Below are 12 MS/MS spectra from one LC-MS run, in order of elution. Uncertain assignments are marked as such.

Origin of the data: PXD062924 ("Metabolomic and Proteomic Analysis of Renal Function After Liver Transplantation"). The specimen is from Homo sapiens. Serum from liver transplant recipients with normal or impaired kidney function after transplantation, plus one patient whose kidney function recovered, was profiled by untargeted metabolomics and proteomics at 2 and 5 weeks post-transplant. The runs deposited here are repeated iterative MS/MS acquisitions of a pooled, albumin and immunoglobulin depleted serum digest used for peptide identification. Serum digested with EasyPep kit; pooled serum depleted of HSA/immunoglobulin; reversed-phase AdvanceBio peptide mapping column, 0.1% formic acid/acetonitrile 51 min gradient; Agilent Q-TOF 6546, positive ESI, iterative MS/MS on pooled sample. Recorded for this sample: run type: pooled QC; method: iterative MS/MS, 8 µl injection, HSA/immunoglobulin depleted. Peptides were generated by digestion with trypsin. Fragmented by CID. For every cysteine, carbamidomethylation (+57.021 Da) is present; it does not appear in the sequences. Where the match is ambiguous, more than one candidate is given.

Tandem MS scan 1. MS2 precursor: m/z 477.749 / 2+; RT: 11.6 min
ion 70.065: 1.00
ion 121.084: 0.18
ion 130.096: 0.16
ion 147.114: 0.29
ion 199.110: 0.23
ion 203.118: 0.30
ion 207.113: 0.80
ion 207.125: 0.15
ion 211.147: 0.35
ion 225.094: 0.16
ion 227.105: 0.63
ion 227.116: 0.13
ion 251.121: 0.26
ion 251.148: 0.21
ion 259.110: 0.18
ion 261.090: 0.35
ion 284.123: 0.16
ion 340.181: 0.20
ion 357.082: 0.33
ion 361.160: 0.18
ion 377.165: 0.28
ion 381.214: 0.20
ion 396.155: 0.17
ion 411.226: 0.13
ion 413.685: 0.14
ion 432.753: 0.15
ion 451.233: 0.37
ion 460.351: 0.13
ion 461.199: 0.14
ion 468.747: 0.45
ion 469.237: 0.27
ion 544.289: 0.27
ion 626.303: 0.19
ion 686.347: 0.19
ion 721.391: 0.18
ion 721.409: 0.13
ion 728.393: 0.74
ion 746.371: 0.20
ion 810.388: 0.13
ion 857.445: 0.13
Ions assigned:
| m/z | ion |
|---|---|
| 147.114 | y1 +K |
| 381.214 | y3 +AY |
| 544.289 | y4 +Y |
| 728.393 | y6 +IA |
| 857.445 | y7 +E |
| 227.105 | b2 +PE |
| 340.181 | b3 +I |
| 411.226 | b4 +A |
| 199.110 | a2 |
| 468.747 | precursor-H2O++ |
| 469.237 | precursor-NH3++ |
| 70.065 | immonium P |
Candidate peptides:
- PEIAYAYK - 98%
Modified residues: none; Calculated monoisotopic mass: 953.4858 Da; Share of listed intensity explained: 42%; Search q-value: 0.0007; Organism: Homo sapiens

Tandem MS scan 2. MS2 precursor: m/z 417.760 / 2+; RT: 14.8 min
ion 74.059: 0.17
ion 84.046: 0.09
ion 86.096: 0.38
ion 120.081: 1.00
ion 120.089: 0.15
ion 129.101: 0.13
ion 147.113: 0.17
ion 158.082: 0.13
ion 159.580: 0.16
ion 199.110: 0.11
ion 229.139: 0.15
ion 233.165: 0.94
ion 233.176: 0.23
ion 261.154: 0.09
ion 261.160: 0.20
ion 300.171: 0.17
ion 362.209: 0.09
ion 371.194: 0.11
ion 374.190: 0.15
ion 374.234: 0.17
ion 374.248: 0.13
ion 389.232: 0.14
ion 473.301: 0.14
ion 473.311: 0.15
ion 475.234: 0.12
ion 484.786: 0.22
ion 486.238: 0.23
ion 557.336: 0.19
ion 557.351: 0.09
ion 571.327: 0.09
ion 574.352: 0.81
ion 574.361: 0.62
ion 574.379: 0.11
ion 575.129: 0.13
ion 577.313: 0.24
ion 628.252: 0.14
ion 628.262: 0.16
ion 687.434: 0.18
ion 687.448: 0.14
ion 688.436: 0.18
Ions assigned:
| m/z | ion |
|---|---|
| 147.113 | y1 +K |
| 374.234 | y3 +QV |
| 473.311 | y4 +V |
| 574.352 | y5 +T |
| 687.434 | y6 +L |
| 261.160 | b2 +FL |
| 362.209 | b3 +T |
| 129.101 | y1-H2O |
| 557.336 | y5-NH3 |
| 571.327 | b5-H2O |
| 233.165 | a2 |
| 74.059 | immonium T |
| 86.096 | immonium L/I |
| 120.081 | immonium F |
Candidate peptides:
- FLTVQVK - 90%
Modified residues: none; Calculated monoisotopic mass: 833.5011 Da; Share of listed intensity explained: 52%; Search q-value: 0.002; Organism: Homo sapiens; Specificity: one end was not made by the enzyme

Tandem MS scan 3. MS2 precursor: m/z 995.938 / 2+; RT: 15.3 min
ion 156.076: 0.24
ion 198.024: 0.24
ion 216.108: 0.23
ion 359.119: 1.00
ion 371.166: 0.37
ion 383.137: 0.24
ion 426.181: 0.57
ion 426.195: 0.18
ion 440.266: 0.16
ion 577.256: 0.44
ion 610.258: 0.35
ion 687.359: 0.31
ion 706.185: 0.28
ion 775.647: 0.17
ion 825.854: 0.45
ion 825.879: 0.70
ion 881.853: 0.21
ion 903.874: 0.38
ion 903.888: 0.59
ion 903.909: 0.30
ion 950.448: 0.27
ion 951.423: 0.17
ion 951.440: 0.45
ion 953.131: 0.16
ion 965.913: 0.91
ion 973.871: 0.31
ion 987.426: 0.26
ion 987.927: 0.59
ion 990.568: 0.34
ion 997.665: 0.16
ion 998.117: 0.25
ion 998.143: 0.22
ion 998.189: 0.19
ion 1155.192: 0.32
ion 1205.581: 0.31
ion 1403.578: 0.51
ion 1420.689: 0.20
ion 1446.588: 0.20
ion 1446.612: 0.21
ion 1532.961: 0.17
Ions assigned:
| m/z | ion |
|---|---|
| 903.874 | y16++ |
| 987.426 | precursor-NH3++ |
| 987.927 | precursor-NH3++ isotope |
Candidate peptides:
- LAACLEGNCAEGLGTNYR + a sodium ion in place of a proton (+21.982 Da) (site open) - 40%

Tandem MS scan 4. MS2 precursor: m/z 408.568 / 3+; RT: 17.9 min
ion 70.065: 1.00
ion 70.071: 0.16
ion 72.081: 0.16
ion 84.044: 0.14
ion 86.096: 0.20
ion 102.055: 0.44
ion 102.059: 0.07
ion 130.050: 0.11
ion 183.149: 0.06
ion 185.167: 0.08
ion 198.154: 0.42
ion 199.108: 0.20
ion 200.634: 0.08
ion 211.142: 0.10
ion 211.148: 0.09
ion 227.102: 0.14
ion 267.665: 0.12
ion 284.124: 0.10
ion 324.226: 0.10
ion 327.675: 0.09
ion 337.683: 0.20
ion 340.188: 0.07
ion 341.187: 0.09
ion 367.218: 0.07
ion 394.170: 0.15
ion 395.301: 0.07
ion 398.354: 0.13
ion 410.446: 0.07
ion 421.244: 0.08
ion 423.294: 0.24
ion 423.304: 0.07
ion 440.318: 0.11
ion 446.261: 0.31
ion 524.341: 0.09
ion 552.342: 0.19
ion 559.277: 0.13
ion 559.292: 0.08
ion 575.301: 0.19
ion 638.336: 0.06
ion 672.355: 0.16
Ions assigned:
| m/z | ion |
|---|---|
| 446.261 | y4 |
| 575.301 | y5 +E |
| 672.355 | y6 +P |
| 211.142 | b2 +PL |
| 324.226 | b3 +L |
| 423.294 | b4 +V |
| 552.342 | b5 +E |
| 327.675 | y6-H2O++ |
| 183.149 | a2 |
| 395.301 | a4 |
| 524.341 | a5 |
| 199.108 | int EP-CO |
| 227.102 | int EP |
| 284.124 | int PEG |
| 70.065 | immonium P |
| 72.081 | immonium V |
| 84.044 | immonium E-H2O |
| 86.096 | immonium L/I |
| 102.055 | immonium E |
Candidate peptides:
- PLLVEPEGLEK - 98%
Modified residues: none; Calculated monoisotopic mass: 1222.6809 Da; Share of listed intensity explained: 62%; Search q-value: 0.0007

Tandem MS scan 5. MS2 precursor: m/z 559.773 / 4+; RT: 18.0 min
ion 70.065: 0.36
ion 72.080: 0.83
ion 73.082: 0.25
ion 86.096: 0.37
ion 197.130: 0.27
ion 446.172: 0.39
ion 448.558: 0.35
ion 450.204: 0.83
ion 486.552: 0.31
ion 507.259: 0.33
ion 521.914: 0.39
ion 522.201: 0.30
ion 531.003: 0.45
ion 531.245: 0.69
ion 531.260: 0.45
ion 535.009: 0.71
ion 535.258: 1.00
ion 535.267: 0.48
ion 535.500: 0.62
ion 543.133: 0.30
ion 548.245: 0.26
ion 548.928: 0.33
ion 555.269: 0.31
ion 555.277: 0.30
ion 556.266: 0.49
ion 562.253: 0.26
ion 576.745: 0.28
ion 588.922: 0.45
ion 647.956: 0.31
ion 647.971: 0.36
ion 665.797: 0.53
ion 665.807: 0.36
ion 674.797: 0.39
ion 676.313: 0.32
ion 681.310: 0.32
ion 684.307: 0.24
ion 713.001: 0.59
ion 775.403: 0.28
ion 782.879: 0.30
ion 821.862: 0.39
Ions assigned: nothing assigned
Candidate peptides: none found

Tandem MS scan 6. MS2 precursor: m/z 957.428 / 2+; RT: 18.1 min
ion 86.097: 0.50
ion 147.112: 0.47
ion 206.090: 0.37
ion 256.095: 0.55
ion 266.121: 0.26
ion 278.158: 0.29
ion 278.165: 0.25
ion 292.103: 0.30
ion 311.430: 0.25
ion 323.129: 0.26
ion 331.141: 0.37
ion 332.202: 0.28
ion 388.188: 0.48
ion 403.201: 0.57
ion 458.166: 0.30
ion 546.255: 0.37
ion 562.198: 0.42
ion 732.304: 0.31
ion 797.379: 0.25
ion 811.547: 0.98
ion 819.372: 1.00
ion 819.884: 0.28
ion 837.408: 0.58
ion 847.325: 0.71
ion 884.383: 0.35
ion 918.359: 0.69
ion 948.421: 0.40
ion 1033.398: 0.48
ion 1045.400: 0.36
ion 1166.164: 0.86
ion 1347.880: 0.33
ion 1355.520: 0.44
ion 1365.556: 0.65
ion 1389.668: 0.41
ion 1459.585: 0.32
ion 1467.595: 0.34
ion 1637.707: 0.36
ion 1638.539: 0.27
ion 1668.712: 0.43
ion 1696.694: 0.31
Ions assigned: nothing assigned
Candidate peptides: no confident match

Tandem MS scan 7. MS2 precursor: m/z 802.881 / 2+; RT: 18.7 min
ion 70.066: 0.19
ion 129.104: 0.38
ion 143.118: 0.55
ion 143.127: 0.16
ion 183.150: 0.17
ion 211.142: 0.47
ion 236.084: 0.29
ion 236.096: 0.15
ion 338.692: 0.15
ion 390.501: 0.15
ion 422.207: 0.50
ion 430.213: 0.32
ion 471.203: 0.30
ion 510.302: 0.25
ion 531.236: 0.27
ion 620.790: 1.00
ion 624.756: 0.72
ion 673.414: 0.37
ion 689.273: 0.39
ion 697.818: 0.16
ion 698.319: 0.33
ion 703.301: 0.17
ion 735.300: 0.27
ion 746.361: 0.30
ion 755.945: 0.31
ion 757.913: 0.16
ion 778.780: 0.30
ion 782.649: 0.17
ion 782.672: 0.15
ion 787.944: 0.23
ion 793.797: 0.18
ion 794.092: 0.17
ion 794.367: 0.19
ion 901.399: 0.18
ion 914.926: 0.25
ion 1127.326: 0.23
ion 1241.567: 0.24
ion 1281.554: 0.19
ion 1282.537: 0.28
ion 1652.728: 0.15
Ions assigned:
| m/z | ion |
|---|---|
| 422.207 | y4 |
| 901.399 | y8 |
| 1281.554 | y11 +NEH |
| 697.818 | y12++ +L |
| 211.142 | b2 +PI |
| 620.790 | b11++ |
| 129.104 | y1-H2O |
| 183.150 | a2 |
| 794.367 | precursor-NH3++ |
| 70.066 | immonium P |
Candidate peptides:
- PILNEHTFCAGMSK - 70%

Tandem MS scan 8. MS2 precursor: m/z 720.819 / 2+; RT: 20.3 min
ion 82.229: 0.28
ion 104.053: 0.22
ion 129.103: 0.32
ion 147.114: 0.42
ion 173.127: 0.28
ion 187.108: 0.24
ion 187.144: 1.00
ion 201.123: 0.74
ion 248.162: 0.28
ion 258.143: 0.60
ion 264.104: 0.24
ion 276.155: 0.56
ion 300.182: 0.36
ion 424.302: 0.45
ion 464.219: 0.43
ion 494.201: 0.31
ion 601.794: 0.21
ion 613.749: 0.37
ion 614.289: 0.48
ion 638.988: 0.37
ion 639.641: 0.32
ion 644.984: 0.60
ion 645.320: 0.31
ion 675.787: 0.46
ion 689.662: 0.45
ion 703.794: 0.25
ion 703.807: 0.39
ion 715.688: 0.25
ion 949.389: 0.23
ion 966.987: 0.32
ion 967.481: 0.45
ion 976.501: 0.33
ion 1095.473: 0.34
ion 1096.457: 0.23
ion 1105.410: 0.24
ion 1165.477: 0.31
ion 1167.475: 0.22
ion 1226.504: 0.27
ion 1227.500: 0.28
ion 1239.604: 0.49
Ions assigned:
| m/z | ion |
|---|---|
| 147.114 | y1 +K |
| 276.155 | y2 +E |
| 1095.473 | y9 |
| 1226.504 | y10 +M |
| 613.749 | y10++ |
| 1165.477 | b10 |
| 129.103 | y1-H2O |
| 258.143 | y2-H2O |
| 187.144 | a2 |
| 104.053 | immonium M |
| 1227.500 | y10 isotope |
Candidate peptides:
- TLMFGSYLDDEK, carrying a sodium ion in place of a proton (+21.982 Da) at an undetermined site - 40%

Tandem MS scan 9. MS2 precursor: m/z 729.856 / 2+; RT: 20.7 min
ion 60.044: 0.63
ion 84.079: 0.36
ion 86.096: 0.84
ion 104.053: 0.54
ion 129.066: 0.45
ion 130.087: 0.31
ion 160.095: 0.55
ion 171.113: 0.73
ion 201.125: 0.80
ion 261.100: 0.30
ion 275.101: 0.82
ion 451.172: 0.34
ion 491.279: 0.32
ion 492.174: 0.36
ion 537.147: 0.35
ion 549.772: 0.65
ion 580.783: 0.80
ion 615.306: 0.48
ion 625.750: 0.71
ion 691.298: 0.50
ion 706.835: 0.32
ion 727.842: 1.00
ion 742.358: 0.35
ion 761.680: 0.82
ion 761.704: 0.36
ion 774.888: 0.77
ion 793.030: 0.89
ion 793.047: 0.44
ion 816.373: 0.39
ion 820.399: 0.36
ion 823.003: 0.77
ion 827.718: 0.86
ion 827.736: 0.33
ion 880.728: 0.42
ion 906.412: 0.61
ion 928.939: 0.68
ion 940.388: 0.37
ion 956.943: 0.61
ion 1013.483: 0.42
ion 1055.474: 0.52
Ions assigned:
| m/z | ion |
|---|---|
| 491.279 | y5 |
| 171.113 | b2 +GL |
| 451.172 | b4 +E[+21.9819]E |
| 1055.474 | b9 |
| 130.087 | y1-NH3 |
| 60.044 | immonium S |
| 86.096 | immonium L/I |
Candidate peptides:
- GLEEELQFSLGSK with a sodium ion in place of a proton (+21.982 Da); the site is not settled - 40%

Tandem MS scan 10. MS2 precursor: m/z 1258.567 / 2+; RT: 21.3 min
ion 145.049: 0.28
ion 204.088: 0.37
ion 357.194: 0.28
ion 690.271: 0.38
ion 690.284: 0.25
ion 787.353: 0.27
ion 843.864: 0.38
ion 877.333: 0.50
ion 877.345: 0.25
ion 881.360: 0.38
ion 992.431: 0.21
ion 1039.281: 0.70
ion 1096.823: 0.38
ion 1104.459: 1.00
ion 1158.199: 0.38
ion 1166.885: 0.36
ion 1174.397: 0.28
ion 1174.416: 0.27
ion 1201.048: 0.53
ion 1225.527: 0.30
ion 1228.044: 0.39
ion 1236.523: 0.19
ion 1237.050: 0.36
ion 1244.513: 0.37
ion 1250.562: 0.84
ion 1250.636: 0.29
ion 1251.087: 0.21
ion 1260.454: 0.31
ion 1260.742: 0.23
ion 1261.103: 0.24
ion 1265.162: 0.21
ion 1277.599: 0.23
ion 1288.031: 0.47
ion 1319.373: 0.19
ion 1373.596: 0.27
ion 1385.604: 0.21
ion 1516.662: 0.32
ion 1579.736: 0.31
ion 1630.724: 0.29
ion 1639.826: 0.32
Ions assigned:
| m/z | ion |
|---|---|
| 1639.826 | y16 |
| 877.333 | b8 |
| 357.194 | y3-NH3 |
Candidate peptides:
- DYAGVFSDAGLTFTSSSGQQTAQR and a sodium ion in place of a proton (+21.982 Da), position not fixed by the fragments - 30%

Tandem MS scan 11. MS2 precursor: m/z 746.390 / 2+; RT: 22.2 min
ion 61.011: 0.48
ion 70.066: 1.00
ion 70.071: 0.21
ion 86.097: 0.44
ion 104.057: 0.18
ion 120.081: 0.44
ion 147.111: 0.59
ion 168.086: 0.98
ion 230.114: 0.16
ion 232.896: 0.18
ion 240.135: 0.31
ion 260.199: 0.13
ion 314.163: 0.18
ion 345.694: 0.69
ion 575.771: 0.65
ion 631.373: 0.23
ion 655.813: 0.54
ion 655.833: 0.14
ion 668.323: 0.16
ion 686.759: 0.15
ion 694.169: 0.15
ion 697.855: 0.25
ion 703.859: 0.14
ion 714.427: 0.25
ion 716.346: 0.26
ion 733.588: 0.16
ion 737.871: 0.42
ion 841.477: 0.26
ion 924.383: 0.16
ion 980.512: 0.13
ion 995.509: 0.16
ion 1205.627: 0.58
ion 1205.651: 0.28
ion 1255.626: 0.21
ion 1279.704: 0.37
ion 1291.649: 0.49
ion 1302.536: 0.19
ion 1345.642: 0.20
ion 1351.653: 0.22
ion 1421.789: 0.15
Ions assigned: nothing assigned
Candidate peptides: no confident match

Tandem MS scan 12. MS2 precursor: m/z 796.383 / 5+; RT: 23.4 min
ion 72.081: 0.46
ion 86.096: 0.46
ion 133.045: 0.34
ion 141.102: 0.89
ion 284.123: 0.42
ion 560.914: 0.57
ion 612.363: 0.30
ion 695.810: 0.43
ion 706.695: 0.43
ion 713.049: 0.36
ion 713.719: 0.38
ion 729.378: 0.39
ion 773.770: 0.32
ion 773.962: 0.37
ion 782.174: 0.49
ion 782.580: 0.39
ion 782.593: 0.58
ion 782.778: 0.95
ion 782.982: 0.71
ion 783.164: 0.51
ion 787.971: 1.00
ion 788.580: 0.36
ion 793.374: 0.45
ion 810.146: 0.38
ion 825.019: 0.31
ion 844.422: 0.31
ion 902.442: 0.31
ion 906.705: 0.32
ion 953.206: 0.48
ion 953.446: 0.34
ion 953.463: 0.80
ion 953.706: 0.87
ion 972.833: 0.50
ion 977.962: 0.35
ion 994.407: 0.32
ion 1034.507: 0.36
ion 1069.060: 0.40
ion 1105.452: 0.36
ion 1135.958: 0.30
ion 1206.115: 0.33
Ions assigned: nothing assigned
Candidate peptides: no confident match